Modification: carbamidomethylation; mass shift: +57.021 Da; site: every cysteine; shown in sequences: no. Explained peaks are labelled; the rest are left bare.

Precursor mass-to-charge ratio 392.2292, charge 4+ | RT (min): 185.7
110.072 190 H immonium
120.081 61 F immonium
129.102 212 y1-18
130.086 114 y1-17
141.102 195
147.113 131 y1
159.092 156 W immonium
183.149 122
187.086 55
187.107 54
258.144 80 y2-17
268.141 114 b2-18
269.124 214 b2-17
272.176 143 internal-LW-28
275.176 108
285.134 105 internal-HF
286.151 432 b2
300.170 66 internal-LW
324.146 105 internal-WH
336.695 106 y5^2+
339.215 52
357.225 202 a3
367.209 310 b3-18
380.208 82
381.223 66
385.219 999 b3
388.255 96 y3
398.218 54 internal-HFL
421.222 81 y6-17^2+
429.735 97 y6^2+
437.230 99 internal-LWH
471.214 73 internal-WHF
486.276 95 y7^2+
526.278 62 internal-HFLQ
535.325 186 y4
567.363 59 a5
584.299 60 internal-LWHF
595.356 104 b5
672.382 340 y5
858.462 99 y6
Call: ERVPILWHFLQK [almost certain, 99%]
Modifications: none
Elemental formula: C76H116N20O16
Theoretical neutral mass: 1564.8878 Da
Mass error: -0.1 ppm
Matched intensity: 88%
Protein match: E3 ubiquitin-protein ligase RNF213 (RNF213, Q63HN8)
Location: 4763-4774
Residues the ladder does not order: E1-R2, P4-I5, L10-Q11

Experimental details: This sample is of Homo sapiens origin. Enzymatic digestion was performed using trypsin. The method of fragmentation was HCD.